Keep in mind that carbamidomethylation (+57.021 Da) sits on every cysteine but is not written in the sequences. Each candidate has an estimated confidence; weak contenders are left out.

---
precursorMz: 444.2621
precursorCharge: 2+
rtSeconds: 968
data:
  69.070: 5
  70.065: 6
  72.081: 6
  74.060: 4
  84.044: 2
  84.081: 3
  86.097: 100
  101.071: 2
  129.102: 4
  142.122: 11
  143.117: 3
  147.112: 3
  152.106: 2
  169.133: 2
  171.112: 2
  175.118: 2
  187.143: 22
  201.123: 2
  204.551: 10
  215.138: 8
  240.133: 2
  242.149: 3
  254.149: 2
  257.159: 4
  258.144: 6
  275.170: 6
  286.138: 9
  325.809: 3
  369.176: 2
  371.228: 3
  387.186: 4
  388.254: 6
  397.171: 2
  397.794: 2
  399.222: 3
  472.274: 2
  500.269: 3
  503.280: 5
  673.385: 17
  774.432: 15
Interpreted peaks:
147.112: y1 +K
275.170: y2 +Q
388.254: y3 +L
503.280: y4 +D
673.385: y6 +GL
774.432: y7 +T
215.138: b2 +IT
500.269: b5 +GLD
129.102: y1-18
257.159: y2-18
258.144: y2-17
371.228: y3-17
254.149: b3-18
187.143: a2
472.274: a5
143.117: int. GL-28
171.112: int. GL
242.149: int. LQ
286.138: int. GLD
387.186: int. TGLD
399.222: int. GLDL
74.060: imm T
84.044: imm Q-17
84.081: imm K-17
86.097: imm L/I
101.071: imm Q
Proposed sequence: ITGLDLQK - very strong
Precursor error: -3.1 ppm; Explained intensity: 81%; Cleavages seen: 6 of 7; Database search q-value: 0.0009; Precursor neutral mass: 886.510 Da; Order taken from the database: G3-L4

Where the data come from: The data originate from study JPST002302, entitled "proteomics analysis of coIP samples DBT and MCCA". This one is from Mus musculus. Recorded for this sample: genotype: wild type; treatment: anti-DBT antibody pull-down. Digestion enzyme: trypsin. The peptide ions were fragmented by HCD; the mass spectrometer was Q Exactive.